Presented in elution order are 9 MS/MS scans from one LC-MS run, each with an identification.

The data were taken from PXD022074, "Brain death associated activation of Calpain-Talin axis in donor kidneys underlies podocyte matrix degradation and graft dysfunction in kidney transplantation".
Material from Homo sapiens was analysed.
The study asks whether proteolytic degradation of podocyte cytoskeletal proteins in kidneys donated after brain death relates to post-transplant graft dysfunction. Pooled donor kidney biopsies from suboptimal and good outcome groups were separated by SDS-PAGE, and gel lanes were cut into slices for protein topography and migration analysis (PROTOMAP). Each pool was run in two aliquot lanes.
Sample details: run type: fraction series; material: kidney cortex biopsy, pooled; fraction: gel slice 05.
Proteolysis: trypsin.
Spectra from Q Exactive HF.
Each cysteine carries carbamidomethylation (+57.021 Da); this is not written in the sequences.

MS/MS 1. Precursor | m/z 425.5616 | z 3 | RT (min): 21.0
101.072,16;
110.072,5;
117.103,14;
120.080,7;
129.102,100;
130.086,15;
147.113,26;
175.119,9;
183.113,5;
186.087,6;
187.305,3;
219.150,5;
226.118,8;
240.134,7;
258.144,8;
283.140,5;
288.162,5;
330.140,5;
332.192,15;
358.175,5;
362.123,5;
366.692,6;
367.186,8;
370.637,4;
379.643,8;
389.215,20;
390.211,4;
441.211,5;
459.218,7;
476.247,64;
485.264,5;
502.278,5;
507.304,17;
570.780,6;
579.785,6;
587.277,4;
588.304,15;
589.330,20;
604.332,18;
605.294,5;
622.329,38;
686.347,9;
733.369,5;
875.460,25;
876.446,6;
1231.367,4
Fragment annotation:
y1 +K 147.113
y3 +GQ 332.192
y4 +G 389.215
y5 +S 476.247
y6 +L 589.330
y9 +GTQ 875.460
y10 2+ +K 502.278
y12 2+ +GD 588.304
b7 686.347
y1-NH3 130.086
y2-NH3 258.144
y5-NH3 459.218
y12-NH3 2+ 579.785
a2 129.102
internal GQ 186.087
internal SGGQ 330.140
internal GDKG 358.175
immonium Q 101.072
Candidates, best first:
  VGDKGTQLSGGQK	confident, 99%
PTMs: none | Observed mass: 1273.663 Da | Residues whose order the peaks leave open: G2-D3, G5-Q7, G11-Q12

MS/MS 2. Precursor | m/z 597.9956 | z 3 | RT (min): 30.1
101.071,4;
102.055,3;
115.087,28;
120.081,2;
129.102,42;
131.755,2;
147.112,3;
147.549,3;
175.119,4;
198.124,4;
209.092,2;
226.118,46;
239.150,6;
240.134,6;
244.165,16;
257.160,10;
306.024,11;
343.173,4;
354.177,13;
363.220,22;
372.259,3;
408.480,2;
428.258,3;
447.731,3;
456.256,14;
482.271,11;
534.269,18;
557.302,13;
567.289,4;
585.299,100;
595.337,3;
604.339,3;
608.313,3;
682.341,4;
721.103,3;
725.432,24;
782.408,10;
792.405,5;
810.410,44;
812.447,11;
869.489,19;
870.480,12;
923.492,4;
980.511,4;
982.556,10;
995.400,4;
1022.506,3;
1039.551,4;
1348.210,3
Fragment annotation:
y1 +K 147.112
y2 +P 244.165
y3 +K 372.259
y6 +PQQ 725.432
y6 2+ 363.220
y7 +S 812.447
y8 +G 869.489
y9 +L 982.556
y11 2+ +PQ 604.339
b3 +RGE 343.173
b4 +L 456.256
b5 +E 585.299
b6 +P 682.341
b7 +Q 810.410
b8 +L 923.492
b9 +G 980.511
b10 2+ +S 534.269
y1-H2O 129.102
y11-H2O 2+ 595.337
b5-H2O 567.289
b7-H2O 792.405
a4 428.258
a5 557.302
internal PQ-CO 198.124
internal PQ 226.118
internal QK 257.160
internal PQQ 354.177
internal PQQK 482.271
immonium Q 101.071
immonium E 102.055
Candidates, best first:
  RGELEPQLGSPQQKPK	confident, 99%
PTMs: none | Organism: Homo sapiens | Observed mass: 1790.965 Da | Residues whose order the peaks leave open: R1-E3, P11-Q13

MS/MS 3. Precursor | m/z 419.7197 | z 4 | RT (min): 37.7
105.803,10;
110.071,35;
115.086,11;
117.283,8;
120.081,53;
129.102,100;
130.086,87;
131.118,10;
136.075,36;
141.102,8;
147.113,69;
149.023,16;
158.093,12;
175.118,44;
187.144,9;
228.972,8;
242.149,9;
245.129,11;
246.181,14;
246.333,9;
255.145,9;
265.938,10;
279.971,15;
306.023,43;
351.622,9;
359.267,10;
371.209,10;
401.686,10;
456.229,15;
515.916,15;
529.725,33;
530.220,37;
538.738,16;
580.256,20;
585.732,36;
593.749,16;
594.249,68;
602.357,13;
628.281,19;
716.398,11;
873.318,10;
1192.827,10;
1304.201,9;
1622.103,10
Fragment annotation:
y1 +K 147.113
y2 +V 246.181
y3 +I 359.267
y5 +NE 602.357
y6 +N 716.398
b2 +LQ 242.149
y1-H2O 129.102
y1-NH3 130.086
immonium H 110.071
immonium F 120.081
immonium Y 136.075
Candidates, best first:
  LQYFRDHNNEIVK	confident, 99%
PTMs: none | Organism: Homo sapiens | Observed mass: 1674.850 Da | Residues whose order the peaks leave open: L1-Q2, Y3-H7, N9-E10

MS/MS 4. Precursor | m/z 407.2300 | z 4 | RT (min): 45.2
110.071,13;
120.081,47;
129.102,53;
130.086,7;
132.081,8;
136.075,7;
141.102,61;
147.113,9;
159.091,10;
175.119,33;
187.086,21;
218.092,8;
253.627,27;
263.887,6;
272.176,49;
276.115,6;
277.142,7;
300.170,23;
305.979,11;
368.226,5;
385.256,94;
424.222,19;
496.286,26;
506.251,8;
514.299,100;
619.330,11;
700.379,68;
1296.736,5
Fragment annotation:
y1 +R 175.119
y2 +P 272.176
y9 2+ 514.299
b2 +WL 300.170
a3 385.256
immonium F 120.081
immonium W 159.091
Candidates, best first:
  WLLWPMLFPVAPR	probable, 90%
PTMs: none | Organism: Homo sapiens | Observed mass: 1624.891 Da | Residues whose order the peaks leave open: W1-L2, L3-W4, P5-A11

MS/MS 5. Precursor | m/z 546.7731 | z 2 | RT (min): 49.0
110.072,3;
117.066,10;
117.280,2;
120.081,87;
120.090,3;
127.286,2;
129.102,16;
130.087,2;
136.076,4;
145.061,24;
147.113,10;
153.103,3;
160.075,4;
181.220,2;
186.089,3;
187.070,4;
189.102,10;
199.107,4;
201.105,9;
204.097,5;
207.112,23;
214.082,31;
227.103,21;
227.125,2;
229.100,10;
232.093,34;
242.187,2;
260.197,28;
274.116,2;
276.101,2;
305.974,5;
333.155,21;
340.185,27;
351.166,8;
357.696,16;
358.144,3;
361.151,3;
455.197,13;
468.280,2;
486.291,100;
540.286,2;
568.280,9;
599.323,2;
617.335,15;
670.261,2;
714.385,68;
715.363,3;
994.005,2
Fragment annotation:
y1 +K 147.113
y2 +L 260.197
y4 +PE 486.291
y5 +M 617.335
y6 +P 714.385
y6 2+ 357.696
b2 +SG 145.061
b3 +S 232.093
y1-H2O 129.102
y1-NH3 130.087
y2-H2O 242.187
y4-H2O 468.280
y5-H2O 599.323
b3-H2O 214.082
b4-H2O 361.151
a2 117.066
a3 204.097
internal PE-CO 199.107
internal PM-CO 201.105
internal PE 227.103
internal PM 229.100
internal PEL 340.185
internal MPE 358.144
internal PMPE 455.197
internal PMPEL 568.280
immonium F 120.081
Candidates, best first:
  SGSFPMPELK	confident, 99%
PTMs: none | Organism: Homo sapiens | Observed mass: 1091.532 Da | Residues whose order the peaks leave open: S1-G2, P7-E8

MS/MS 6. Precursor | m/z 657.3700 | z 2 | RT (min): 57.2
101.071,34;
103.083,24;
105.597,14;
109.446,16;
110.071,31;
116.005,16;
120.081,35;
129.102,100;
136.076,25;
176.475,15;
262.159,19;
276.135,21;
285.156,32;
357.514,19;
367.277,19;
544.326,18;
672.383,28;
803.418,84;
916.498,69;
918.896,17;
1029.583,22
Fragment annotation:
y6 544.326
y7 +Q 672.383
y8 +M 803.418
y9 +L 916.498
y10 +I 1029.583
b3 +GVQ 285.156
a2 129.102
immonium Q 101.071
Candidates, best first:
  GVQILMQAAGLGR	probable, 90%
PTMs: none | Organism: Homo sapiens | Observed mass: 1312.725 Da | Residues whose order the peaks leave open: G1-Q3, A8-R13

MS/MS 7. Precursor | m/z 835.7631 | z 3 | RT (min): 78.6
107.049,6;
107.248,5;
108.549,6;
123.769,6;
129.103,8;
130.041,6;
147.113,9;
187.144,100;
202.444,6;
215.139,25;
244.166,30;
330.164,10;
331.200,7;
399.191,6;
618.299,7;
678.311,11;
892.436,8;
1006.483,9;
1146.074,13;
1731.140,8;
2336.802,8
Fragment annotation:
y1 +K 147.113
y2 +P 244.166
y3 +S 331.200
y6 +SEM 678.311
y8 +TI 892.436
y9 +N 1006.483
y20 2+ 1146.074
b2 +TL 215.139
b3 +D 330.164
y1-H2O 129.103
b4-H2O 399.191
a2 187.144
Candidates, best first:
  TLDSLEQTIKQLENTISEMSPK	probable, 90%
PTMs: none | Organism: Homo sapiens | Observed mass: 2504.267 Da | Residues whose order the peaks leave open: T1-L2, S4-E13, T15-I16, S17-M19

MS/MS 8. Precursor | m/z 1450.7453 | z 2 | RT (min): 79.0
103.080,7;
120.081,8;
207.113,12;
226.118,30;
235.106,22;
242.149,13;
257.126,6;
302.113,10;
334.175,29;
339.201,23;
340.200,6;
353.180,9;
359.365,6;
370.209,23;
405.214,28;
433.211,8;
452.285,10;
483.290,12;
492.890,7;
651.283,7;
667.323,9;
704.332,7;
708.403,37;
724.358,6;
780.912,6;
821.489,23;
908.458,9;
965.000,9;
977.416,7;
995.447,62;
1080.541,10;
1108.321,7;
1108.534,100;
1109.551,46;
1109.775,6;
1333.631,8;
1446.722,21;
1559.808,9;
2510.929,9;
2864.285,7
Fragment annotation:
y7 724.358
b2 +SF 235.106
b3 +V 334.175
b4 +A 405.214
b6 +MD 651.283
b9 +TKD 995.447
b10 +I 1108.534
b12 +PQ 1333.631
b13 +I 1446.722
b14 +L 1559.808
b16 2+ +QQ 908.458
b17 2+ +I 965.000
b19-NH3 2+ 1080.541
a2 207.113
internal PQ 226.118
internal QI 242.149
internal QQ 257.126
internal IPQ 339.201
internal LQQ 370.209
internal STML 433.211
internal IPQI 452.285
internal QILQ 483.290
internal PQILQQ 708.403
immonium F 120.081
Candidates, best first:
  SFVAMDTKDIPQILQQIFTSTMLSSV	probable, 90%
PTMs: none | Organism: Homo sapiens | Observed mass: 2899.476 Da | Residues whose order the peaks leave open: S1-F2, M5-D6, T7-D9, P11-Q12, F18-T19, S20-V26

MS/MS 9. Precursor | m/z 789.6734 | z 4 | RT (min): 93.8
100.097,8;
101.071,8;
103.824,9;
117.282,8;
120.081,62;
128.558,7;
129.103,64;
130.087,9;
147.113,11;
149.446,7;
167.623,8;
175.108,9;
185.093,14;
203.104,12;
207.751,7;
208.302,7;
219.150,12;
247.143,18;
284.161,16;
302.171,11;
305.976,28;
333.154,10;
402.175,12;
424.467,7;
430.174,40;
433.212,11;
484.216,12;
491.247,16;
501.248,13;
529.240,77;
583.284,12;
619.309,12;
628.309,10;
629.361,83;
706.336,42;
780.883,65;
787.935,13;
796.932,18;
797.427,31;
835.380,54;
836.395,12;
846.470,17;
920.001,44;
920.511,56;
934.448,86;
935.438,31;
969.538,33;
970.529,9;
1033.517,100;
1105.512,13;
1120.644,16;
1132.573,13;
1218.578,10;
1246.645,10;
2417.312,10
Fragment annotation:
y1 +K 147.113
y6 629.361
y8 +YK 920.511
y10 +SI 1120.644
y14 2+ 796.932
y15 2+ +V 846.470
y16 2+ +F 920.001
y17 2+ +V 969.538
b2 +TT 203.104
b3 +V 302.171
b4 +M 433.212
b10 1105.512
y1-H2O 129.103
y1-NH3 130.087
y14-H2O 2+ 787.935
b2-H2O 185.093
b3-H2O 284.161
a2 175.108
immonium Q 101.071
immonium F 120.081
y14 2+ iso1 797.427
Candidates, best first:
  TTVMVKNEDSLVFVQTDKSIYKPGQTVK	probable, 90%
PTMs: none | Organism: Homo sapiens | Observed mass: 3154.664 Da | Residues whose order the peaks leave open: V5-S10, Q15-K18, S19-I20, Y21-K22, P23-V27